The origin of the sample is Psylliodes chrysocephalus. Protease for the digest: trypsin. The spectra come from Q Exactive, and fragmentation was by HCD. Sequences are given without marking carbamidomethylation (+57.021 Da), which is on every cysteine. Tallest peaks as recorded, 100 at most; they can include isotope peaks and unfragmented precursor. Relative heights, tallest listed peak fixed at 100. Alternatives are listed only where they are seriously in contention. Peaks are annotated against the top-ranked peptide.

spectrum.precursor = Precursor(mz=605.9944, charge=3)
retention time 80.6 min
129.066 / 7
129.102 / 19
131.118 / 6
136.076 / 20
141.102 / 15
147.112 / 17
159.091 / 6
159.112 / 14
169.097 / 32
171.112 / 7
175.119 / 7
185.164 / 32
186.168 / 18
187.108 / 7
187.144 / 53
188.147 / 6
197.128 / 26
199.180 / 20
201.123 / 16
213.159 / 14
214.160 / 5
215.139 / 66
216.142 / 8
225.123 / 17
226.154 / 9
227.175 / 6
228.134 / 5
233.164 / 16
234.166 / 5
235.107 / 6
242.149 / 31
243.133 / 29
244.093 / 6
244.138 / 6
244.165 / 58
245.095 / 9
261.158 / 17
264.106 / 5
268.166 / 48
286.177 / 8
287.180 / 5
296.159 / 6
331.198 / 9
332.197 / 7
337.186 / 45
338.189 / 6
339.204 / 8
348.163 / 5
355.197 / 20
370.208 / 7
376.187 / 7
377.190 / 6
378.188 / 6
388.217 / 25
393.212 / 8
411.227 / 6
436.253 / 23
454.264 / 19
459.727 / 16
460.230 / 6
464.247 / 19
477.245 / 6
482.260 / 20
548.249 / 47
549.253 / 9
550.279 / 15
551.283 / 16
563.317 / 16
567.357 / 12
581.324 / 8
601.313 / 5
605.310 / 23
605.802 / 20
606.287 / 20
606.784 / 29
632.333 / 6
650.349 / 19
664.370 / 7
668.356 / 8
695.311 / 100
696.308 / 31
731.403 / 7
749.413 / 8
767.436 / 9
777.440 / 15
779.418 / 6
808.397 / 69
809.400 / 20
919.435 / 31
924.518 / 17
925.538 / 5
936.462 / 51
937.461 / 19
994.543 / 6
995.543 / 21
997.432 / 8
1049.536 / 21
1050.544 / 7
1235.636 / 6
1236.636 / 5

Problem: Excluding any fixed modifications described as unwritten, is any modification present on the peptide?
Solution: No, none to report.

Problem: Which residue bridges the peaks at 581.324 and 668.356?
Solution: Subtraction gives 87.032, which matches the residue mass of serine (S) (87.032).

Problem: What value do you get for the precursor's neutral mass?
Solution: It comes to 1814.961 Da, via (m/z − 1.00728) × 3.

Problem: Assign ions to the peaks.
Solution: 129.102 is y1-H2O; 141.102 is internal AP-CO; 147.112 is y1; 159.112 is internal VS-CO; 169.097 is internal AP; 171.112 is internal AV; 185.164 is internal VL-CO; 187.108 is internal VS; 213.159 is internal VL; 214.160 is internal VL isotope; 215.139 is a2; 216.142 is a2 isotope; 225.123 is b2-H2O; 226.154 is y2-H2O; 233.164 is internal LF-CO; 234.166 is internal LF-CO isotope; 242.149 is internal LQ; 243.133 is b2; 244.138 is b2 isotope; 244.165 is y2; 261.158 is internal LF; 268.166 is internal PAV; 286.177 is a3; 296.159 is b3-H2O; 331.198 is y3; 339.204 is internal APAV; 348.163 is y6(2+); 355.197 is internal PAVS; 370.208 is y4-H2O; 388.217 is y4; 393.212 is b4-H2O; 411.227 is b4; 454.264 is a5; 459.727 is y8-H2O(2+); 460.230 is y8-H2O(2+) isotope; 464.247 is b5-H2O; 482.260 is b5; 548.249 is y5; 549.253 is y5 isotope; 563.317 is b6-H2O; 581.324 is b6; 650.349 is b7-H2O; 668.356 is b7; 695.311 is y6; 749.413 is b8-H2O; 767.436 is b8; 808.397 is y7; 809.400 is y7 isotope; 919.435 is y8-NH3; 936.462 is y8; 937.461 is y8 isotope; 1049.536 is y9; 1050.544 is y9 isotope; 1235.636 is y11; 1236.636 is y11 isotope

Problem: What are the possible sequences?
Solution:
1. ELAPAVSVLQLFCGSPK [99%]

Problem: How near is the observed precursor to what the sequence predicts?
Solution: The m/z should be 605.9940 in theory, so the error is +0.7 ppm.

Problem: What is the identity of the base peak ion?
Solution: m/z 695.311, ion y6, the last 6 residues (FCGSPK), charge 1+.

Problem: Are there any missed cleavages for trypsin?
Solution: Count: 0.

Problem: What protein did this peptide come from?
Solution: Coatomer subunit gamma (PSYICH_LOCUS15667, A0A9P0DBH8), residues 284 to 300.